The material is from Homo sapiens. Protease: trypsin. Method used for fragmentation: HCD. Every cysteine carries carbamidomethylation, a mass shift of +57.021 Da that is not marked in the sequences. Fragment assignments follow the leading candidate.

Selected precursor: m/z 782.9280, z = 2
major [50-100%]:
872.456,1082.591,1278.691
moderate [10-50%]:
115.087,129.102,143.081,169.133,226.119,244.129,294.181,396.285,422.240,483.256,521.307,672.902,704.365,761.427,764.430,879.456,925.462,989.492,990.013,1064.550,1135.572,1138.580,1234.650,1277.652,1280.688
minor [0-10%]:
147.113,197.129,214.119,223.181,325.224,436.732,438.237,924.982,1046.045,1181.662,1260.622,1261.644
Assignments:
147.113 y1 +K
704.365 y6
872.456 y8 +PA
436.732 y8++
1082.591 y10 +PL
1181.662 y11 +V
483.256 b4
129.102 y1-H2O
422.240 b8-H2O++
169.133 int PV-CO
197.129 int PV
294.181 int PVP
325.224 int KPV
Suggested sequence: [+43.0058]-DKPVPLPAPEMTVK
Confidence: 90%
Could also be: -
Elemental formula: C70H117N17O21S
Source protein: Bromodomain-containing protein 8 (BRD8, Q9H0E9)
Protein positions: 468-481
Protein's organism: Homo sapiens
Precursor neutral mass: 1563.841 Da
Order taken from the database: D1-P3, P5-L6, P7-A8, P9-V13